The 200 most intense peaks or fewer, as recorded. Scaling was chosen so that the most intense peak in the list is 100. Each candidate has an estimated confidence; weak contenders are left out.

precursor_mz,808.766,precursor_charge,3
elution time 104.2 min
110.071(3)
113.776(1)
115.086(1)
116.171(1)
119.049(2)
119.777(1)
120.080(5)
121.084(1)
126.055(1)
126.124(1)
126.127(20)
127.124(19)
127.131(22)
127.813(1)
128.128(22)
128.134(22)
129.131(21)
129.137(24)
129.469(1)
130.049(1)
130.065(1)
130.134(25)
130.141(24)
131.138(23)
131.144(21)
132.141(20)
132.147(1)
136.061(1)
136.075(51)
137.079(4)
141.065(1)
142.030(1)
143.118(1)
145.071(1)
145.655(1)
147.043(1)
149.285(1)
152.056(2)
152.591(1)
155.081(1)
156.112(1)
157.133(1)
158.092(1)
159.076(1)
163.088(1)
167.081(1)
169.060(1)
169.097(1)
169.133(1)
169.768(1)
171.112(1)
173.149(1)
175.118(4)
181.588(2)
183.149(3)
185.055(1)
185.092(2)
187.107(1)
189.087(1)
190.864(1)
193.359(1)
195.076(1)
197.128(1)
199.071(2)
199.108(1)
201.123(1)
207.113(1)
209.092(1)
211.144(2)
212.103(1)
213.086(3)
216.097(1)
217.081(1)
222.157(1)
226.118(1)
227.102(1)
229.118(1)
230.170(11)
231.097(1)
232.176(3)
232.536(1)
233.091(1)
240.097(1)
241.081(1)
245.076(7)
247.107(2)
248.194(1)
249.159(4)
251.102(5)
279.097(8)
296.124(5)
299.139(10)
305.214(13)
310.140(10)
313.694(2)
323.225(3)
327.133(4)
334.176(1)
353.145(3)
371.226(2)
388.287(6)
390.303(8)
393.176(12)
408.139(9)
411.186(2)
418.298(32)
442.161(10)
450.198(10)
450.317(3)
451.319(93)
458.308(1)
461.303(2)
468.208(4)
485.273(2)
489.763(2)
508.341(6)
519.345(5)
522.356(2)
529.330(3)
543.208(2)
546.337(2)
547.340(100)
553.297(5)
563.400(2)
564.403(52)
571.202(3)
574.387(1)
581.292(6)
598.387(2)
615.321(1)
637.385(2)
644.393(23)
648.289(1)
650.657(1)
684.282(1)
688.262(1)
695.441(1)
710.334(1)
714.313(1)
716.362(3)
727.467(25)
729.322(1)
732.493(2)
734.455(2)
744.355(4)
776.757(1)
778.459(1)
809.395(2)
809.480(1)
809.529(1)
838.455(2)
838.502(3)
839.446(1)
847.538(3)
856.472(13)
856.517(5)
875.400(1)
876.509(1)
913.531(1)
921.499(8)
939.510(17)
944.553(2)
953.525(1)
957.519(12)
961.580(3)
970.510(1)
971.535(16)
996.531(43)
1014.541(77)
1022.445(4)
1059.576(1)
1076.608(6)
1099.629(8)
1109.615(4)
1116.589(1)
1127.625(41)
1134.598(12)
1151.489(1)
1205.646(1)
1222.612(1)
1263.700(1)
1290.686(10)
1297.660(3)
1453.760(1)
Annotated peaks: 451.319 y1; 564.403 y2; 727.467 y3; 971.535 y5; 1134.598 y6; 1297.660 y7; 418.298 b1; 547.340 b2; 644.393 b3; 856.472 b5; 957.519 b6; 1014.541 b7; 1127.625 b8; 1290.686 b9; 1453.760 b10; 838.502 y4-H2O; 953.525 y5-H2O; 1116.589 y6-H2O; 529.330 b2-H2O; 838.455 b5-H2O; 939.510 b6-H2O; 996.531 b7-H2O; 1109.615 b8-H2O; 390.303 a1; 519.345 a2; 1099.629 a8; 141.065 internal TG-H2O; 143.118 internal GL-CO; 159.076 internal TG; 171.112 internal GL; 185.092 internal PD-CO; 189.087 internal DT-CO; 199.071 internal DT-H2O; 199.108 internal EP-CO; 209.092 internal EP-H2O; 213.086 internal PD; 217.081 internal DT; 227.102 internal EP; 245.076 internal DE; 251.102 internal YD-CO; 279.097 internal YD; 299.139 internal YY-CO; 310.140 internal PPD; 327.133 internal YY; 334.176 internal GLY; 408.139 internal YDE; 411.186 internal PPDT; 442.161 internal YYD; 468.208 internal PPDTG; 571.202 internal YYDE; 581.292 internal PPDTGL; 136.075 immonium Y; 305.214 cleaved tag; 126.124 tag reporter; 126.127 tag reporter; 127.124 tag reporter; 127.131 tag reporter; 128.128 tag reporter; 128.134 tag reporter; 129.131 tag reporter; 129.137 tag reporter; 130.134 tag reporter; 130.141 tag reporter; 131.138 tag reporter; 131.144 tag reporter; 132.141 tag reporter; 132.147 tag reporter; 137.079 immonium Y iso1
Potential peptides:
#1 (+304.21)-IEPPDTGLYYDEYLK(+304.21) | 99%
Modified residues: a TMTpro tag on the N-terminus and a TMTpro tag on K15 | Chemical formula: C101[13C]14H172N18[15N]4O34 | Bonds covered: 12 of 14 | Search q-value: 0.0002 | Protein: Nucleobindin-2 (Nucb2, P81117) | Position in protein: 45-59 | Organism: Mus musculus | Measured neutral mass: 2423.276 Da

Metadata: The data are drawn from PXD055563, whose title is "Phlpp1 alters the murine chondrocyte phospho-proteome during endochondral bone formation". Organism(s): Mus musculus. Recorded for this sample: material: chondrocytes; extract: phosphopeptide enriched (Fe-NTA); fraction: 11. Protease for the digest: trypsin. Instrument used: Orbitrap Fusion Lumos.